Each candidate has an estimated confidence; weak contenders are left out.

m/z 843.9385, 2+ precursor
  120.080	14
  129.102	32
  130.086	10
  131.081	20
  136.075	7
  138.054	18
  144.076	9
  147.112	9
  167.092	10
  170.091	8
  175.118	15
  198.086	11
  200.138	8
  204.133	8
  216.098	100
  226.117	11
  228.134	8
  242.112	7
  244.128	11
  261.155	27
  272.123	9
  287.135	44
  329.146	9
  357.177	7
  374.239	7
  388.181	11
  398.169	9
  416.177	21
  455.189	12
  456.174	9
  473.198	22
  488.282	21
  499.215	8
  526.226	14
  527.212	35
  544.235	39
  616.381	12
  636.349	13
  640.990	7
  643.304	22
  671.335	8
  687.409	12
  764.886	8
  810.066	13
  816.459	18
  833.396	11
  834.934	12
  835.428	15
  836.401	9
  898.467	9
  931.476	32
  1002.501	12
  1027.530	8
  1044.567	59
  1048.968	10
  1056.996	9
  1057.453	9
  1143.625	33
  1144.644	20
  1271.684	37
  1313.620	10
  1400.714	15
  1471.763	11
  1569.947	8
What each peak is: 147.112 [y(1) +K], 261.155 [y(2) +N], 374.239 [y(3) +I], 488.282 [y(4) +N], 616.381 [y(5) +K], 687.409 [y(6) +A], 816.459 [y(7) +E], 931.476 [y(8) +D], 1044.567 [y(9) +L], 1143.625 [y(10) +V], 1271.684 [y(12) +GA], 636.349 [y(12)++], 1471.763 [y(14) +AE], 216.098 [b(2) +[+57.0215]-TG], 287.135 [b(3) +A], 416.177 [b(4) +E], 473.198 [b(5) +G], 544.235 [b(6) +A], 643.304 [b(7) +V], 1313.620 [b(13)], 129.102 [y(1)-H2O], 130.086 [y(1)-NH3], 244.128 [y(2)-NH3], 1027.530 [y(9)-NH3], 198.086 [b(2)-H2O], 398.169 [b(4)-H2O], 455.189 [b(5)-H2O], 526.226 [b(6)-H2O], 131.081 [a(1)], 388.181 [a(4)], 834.934 [precursor-H2O++], 835.428 [precursor-NH3++], 200.138 [internal-AK], 228.134 [internal-NI], 329.146 [internal-AEGA], 357.177 [internal-EGAV]
Assignment: [+57.0215]-TGAEGAVLDEAKNINK - 60% / other - 40%
Precursor neutral mass: 1685.862 Da

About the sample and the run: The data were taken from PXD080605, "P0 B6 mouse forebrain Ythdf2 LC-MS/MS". The sample material stems from Mus musculus. The sample: strain: C57BL/6; material: forebrain; time: postnatal day 0; genotype: Mettl14 conditional knockout (Nestin-Cre); treatment: Ythdf2 antibody pull-down; extract: co-immunoprecipitation, in-gel digest. Digest: trypsin. Measured on Q Exactive Plus (HCD).